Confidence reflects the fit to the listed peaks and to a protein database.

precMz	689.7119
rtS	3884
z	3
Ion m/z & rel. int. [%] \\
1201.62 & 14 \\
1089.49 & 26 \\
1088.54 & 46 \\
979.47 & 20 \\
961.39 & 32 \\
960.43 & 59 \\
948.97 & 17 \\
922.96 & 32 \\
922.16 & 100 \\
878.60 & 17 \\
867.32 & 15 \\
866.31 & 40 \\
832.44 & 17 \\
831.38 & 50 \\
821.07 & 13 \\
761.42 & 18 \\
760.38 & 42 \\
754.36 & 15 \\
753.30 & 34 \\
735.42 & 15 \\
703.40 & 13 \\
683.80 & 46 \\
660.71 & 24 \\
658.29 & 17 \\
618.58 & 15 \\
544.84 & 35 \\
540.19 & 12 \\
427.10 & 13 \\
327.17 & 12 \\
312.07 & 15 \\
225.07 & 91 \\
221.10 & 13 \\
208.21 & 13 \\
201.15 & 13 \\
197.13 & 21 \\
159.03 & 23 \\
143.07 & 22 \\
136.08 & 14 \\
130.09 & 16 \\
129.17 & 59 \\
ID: SHSDIVNLIKEAGNTVTLR
Confidence: 0.99
Mods: none
Share of listed intensity explained: 76%
Backbone bonds with an ion: 12 of 18
Protein: Membrane-associated guanylate kinase, WW and PDZ domain-containing protein 1 (Magi1, Q6RHR9)
Stretches of unproven order: V6-N7, N14-R19
Peak labels: 197.13 is a2, 225.07 is b2, 312.07 is b3, 427.10 is b4, 540.19 is b5, 544.84 is y10++, 658.29 is y12++, 660.71 is y18+++, 683.80 is p-H2O+++, 703.40 is y6, 753.30 is b7, 754.36 is b7 iso1, 760.38 is y7, 761.42 is y7 iso1, 821.07 is y15++, 831.38 is y8, 832.44 is y8 iso1, 866.31 is b8, 867.32 is b8 iso1, 878.60 is y16++, 922.16 is y17++, 960.43 is y9, 961.39 is y9 iso1, 979.47 is b9, 1088.54 is y10, 1089.49 is y10 iso1, 1201.62 is y11

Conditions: The sample analysed here came from Mus musculus. Sample details: strain: Swiss; material: brain synaptic membrane fraction; time: postnatal day 15; extract: co-immunoprecipitation, on-bead tryptic digest. The protease used was trypsin. Instrument = Orbitrap Fusion; fragmentation = HCD. Low-resolution MS/MS; allow 0.5 m/z on fragment masses.